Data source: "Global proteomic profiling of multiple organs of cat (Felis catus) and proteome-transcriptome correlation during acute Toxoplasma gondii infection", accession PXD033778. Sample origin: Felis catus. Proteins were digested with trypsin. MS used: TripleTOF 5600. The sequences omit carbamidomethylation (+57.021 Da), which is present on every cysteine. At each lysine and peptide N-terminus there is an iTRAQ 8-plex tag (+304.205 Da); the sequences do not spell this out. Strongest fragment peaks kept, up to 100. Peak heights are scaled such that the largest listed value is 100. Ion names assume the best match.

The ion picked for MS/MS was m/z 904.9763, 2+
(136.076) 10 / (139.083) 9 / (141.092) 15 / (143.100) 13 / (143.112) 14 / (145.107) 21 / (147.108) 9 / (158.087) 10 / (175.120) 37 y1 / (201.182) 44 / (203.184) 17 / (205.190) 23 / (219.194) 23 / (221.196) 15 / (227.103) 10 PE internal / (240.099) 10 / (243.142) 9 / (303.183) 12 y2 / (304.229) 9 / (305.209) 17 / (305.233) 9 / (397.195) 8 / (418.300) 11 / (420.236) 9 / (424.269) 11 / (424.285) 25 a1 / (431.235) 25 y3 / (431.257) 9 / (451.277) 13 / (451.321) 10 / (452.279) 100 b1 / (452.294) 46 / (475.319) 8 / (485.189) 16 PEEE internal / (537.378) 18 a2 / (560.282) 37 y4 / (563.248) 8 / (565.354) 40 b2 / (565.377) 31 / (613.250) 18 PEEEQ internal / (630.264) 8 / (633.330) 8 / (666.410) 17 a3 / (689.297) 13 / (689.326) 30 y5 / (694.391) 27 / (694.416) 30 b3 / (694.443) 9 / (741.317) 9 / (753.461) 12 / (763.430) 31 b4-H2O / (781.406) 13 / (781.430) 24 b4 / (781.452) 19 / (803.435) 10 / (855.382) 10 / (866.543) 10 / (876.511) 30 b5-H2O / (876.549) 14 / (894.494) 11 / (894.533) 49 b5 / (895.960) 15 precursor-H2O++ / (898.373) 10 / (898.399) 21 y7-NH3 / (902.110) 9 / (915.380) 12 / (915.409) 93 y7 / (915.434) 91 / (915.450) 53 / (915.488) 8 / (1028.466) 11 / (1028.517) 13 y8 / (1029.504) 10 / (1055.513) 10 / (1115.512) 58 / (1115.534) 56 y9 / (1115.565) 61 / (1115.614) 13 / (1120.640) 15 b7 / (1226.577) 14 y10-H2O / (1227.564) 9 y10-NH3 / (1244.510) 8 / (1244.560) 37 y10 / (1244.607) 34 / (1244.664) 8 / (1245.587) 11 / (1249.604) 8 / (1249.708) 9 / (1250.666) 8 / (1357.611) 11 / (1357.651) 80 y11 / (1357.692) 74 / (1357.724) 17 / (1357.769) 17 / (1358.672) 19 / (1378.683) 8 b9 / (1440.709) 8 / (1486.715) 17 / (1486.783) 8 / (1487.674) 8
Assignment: FLESLPEEEQQR, probability 0.99
Molecular formula: C72[13C]7H125N20[15N]O27
Mass error: +6.7 ppm
Share of listed intensity explained: 43%
Bonds covered: 10 of 11
Protein match: HMG box domain-containing protein (UBTF, A0ABI7WNL0)
Position in protein: 357-368
Organism: Felis catus
Precursor neutral mass: 1807.938 Da